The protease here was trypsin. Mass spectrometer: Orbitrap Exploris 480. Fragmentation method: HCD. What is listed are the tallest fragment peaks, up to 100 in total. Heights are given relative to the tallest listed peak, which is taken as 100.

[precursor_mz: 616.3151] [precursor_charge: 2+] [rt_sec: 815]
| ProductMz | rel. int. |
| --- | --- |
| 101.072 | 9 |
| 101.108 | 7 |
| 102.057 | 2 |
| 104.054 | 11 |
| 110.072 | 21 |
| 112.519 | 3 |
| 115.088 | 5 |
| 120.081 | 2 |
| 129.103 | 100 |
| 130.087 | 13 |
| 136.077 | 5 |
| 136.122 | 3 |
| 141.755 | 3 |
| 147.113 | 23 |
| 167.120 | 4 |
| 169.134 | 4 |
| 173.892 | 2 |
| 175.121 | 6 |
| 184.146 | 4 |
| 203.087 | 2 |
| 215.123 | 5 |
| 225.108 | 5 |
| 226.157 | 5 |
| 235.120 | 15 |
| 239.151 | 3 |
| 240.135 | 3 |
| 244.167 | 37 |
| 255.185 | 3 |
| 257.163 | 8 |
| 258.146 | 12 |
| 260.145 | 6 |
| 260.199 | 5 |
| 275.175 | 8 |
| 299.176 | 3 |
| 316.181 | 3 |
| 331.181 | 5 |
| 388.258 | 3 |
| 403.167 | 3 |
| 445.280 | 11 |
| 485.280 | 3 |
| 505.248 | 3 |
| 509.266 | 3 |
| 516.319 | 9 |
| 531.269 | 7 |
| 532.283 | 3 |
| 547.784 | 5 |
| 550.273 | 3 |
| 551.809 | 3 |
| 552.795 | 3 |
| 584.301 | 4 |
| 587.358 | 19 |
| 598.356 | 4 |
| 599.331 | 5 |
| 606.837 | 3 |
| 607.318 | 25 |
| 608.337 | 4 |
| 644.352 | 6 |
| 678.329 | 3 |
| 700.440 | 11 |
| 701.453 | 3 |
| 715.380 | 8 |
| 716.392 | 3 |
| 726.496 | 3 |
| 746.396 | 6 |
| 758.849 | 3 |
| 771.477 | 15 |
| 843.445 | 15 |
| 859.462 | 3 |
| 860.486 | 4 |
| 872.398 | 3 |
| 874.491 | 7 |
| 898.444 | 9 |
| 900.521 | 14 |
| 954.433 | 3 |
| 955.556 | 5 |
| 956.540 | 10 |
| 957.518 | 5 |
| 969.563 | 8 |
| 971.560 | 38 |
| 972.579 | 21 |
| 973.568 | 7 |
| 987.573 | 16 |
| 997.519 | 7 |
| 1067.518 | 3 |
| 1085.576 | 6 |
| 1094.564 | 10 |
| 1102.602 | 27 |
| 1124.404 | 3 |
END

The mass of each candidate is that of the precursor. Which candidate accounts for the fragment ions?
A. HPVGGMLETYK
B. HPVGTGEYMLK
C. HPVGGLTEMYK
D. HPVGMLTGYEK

Choice B (HPVGTGEYMLK). Number of matched b and y ions: 6 for A, 8 for B, 6 for C and 6 for D.

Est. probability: 0.99
Annotation: Imm-K = 101.108, Imm-E = 102.057, Imm-M = 104.054, Imm-H = 110.072, y1-H2O = 129.103, y1-NH3 = 130.087, Imm-Y = 136.077, y1 = 147.113, b2 = 235.120, y2 = 260.199, b3-H2O = 316.181, b6-H2O = 531.269, y10++ = 547.784, precursor-H2O++ = 607.318, b7 = 678.329, y8 = 898.444, b9-H2O = 954.433, y9 = 997.519, b10-H2O = 1067.518, y10 = 1094.564
Likely co-fragmented peptide: KMAEAIAAGIQK (2+, m/z 615.85): b2 = 260.145, y2 = 275.175, b3 = 331.181, y3 = 388.258, y4 = 445.280, y5 = 516.319, y6 = 587.358, b6 = 644.352, y7 = 700.440, y8 = 771.477, b9 = 843.445, y9 = 900.521, y10 = 971.560, y11 = 1102.602